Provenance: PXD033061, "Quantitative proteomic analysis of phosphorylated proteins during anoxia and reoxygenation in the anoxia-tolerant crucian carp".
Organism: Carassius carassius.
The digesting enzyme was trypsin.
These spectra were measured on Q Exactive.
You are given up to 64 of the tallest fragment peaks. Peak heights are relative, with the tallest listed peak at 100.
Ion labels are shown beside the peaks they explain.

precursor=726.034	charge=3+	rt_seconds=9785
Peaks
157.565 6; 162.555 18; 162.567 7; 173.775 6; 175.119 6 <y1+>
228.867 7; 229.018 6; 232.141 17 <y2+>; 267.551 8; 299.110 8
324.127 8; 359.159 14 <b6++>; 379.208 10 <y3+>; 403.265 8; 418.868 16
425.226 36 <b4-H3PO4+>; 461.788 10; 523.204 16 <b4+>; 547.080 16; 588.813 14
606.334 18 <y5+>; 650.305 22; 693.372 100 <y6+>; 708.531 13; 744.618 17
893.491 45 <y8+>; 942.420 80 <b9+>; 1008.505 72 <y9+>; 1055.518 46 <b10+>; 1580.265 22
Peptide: RAS(ph)QPPPAGLLDSISNIFGR, probability 99%
Theoretical neutral mass: 2175.0838 Da
Bonds covered: 11 of 19
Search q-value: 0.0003
Protein: APG16-like 1 (LOC113058797, A0A6P6LH35)
Neutral mass: 2175.080 Da
Stretches of unproven order: R1-Q4, P7-G9, S13-I14, N16-I17